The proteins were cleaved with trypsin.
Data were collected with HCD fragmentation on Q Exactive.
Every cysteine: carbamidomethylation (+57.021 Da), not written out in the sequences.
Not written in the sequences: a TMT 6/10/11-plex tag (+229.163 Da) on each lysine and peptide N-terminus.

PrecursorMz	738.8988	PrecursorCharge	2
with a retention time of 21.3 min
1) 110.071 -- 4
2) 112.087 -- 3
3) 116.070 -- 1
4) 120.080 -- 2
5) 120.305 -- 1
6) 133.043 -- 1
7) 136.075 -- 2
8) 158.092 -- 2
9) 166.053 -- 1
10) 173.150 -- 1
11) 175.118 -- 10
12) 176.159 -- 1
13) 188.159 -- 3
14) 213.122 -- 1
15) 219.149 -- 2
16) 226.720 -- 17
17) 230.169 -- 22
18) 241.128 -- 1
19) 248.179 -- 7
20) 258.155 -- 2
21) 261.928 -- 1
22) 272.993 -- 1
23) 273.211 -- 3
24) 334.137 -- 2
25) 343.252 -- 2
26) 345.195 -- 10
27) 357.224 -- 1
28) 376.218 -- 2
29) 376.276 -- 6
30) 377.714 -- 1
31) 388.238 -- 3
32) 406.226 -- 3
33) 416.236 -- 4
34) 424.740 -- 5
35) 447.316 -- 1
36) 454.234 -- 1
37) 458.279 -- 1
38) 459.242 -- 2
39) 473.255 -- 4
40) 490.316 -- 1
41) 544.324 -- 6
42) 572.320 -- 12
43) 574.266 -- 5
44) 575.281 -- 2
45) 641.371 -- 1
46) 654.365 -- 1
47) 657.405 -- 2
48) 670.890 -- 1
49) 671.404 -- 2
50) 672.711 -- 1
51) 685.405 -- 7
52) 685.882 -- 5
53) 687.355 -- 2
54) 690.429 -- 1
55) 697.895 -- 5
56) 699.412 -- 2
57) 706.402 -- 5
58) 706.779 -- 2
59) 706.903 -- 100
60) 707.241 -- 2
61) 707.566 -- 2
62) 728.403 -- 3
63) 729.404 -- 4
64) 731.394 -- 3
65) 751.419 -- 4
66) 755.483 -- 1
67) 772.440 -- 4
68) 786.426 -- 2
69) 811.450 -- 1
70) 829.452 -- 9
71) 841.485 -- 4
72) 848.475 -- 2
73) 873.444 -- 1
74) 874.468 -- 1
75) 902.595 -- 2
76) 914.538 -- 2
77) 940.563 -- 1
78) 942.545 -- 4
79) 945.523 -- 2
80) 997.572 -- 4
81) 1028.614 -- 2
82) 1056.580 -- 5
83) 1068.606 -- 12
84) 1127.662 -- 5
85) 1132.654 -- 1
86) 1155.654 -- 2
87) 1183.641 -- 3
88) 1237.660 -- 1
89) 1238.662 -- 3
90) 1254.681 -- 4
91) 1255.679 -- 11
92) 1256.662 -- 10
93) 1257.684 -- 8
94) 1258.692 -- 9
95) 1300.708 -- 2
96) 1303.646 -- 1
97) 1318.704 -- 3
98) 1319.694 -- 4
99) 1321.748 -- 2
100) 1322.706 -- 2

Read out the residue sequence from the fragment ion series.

The 2+ precursor ion, m/z 738.8988, has neutral mass 1475.783 Da.

From a start of one proton (1.007), the b ions read from the N-terminal end:
b1 345.195: +344.188 = D with the terminal +229.16
b2 416.236: +71.041 = A
b3 473.255: +57.019 = G
b4 572.320: +99.065 = V
b5 685.405: +113.085 = L/I
b6 772.440: +87.035 = S
b7 829.452: +57.012 = G
b8 942.545: +113.093 = L/I
b9 1056.580: +114.035 = N
b10 1155.654: +99.074 = V
(MH+ - H2O) less the final b ion: 303.13 = perhaps M(+15.99) + R (order unknown)

That gives DAGVLSGLNV<gap 303.13>; these steps do not settle the rest. Mass does not tell L from I, so L stands for either.

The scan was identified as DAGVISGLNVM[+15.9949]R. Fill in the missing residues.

M[+15.9949]R weighs 303.137, for the gap of 303.13.
The whole peptide comes to 1475.797 Da, against 1475.783 measured.

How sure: 90%
Assignments: 175.118 = y1+, 345.195 = b1+, 416.236 = b2+, 473.255 = b3+, 572.320 = b4+, 685.405 = b5+, 772.440 = b6+, 829.452 = b7+, 942.545 = b8+, 1056.580 = b9+, 1155.654 = b10+, 158.092 = y1-NH3+, 258.155 = y2-CH4SO+, 357.224 = y3-CH4SO+, 641.371 = y6-CH4SO+, 728.403 = y7-CH4SO+, 841.485 = y8-CH4SO+, 940.563 = y9-CH4SO+, 997.572 = y10-CH4SO+, 1068.606 = y11-CH4SO+, 811.450 = b7-H2O+, 388.238 = a2+, 544.324 = a4+, 657.405 = a5+, 914.538 = a8+, 1127.662 = a10+, 706.903 = parent-CH4SO++, 112.087 = imm. R-NH3, 230.169 = whole tag
Likely co-fragmented peptide: NDDIVSLNK/2 at m/z 738.42, with 376.276 = y1+, 459.242 = b2+, 490.316 = y2+, 574.266 = b3+, 687.355 = b4+, 690.429 = y4+, 786.426 = b5+, 873.444 = b6+, 902.595 = y6+